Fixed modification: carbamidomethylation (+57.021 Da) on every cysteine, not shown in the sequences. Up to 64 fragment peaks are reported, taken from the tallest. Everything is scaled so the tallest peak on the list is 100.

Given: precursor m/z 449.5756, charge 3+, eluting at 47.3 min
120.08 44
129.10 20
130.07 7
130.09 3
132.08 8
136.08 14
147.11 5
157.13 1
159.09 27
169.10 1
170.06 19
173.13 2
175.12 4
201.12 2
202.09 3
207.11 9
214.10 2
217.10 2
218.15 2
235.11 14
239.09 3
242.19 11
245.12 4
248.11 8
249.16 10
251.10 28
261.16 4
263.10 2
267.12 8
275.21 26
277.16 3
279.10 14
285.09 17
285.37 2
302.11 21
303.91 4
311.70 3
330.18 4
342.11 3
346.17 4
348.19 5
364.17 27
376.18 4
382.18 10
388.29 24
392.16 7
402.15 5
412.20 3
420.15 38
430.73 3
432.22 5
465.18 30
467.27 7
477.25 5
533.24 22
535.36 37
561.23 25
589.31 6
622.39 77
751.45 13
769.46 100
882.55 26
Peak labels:
- Imm-F, 120.08
- y1-H2O, 129.10
- y1-NH3, 130.09
- Imm-Y, 136.08
- y1, 147.11
- Imm-W, 159.09
- internal FS-CO, 207.11
- internal FS-H2O, 217.10
- internal FS, 235.11
- internal IK, 242.19
- internal YI-CO, 249.16
- internal DY-CO, 251.10
- internal IF, 261.16
- y2, 275.21
- internal YI, 277.16
- internal DY, 279.10
- b2, 302.11
- y5^2, 311.70
- internal IFS-H2O, 330.18
- internal IFS, 348.19
- internal FSF-H2O, 364.17
- internal FSF, 382.18
- y3, 388.29
- b3, 465.18
- y4, 535.36
- y5, 622.39
- y6-H2O, 751.45
- y6, 769.46
- y7, 882.55
Likeliest peptide: WDYIFSFIKK, 99%
Molecular formula: C69H95N13O15
Calculated mass: 1345.7071 Da
Mass error: -1.5 ppm
Matched intensity: 72%
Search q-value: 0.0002
Source protein: malate synthase (PPAR00522_LOCUS13351, A0A7S0V1W2)
Location: 297-306
Order taken from the database: W1-D2

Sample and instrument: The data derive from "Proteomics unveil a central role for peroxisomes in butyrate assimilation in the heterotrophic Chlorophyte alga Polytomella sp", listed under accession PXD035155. The sample originates from Polytomella sp. SAG 198.80. Recorded for this sample: strain: SAG 198.80; material: cells; medium: HBP medium with butyrate (1 gC/L); time: exponential growth phase. The peptides come from proteins digested with trypsin. The measurements were made on Q Exactive HF.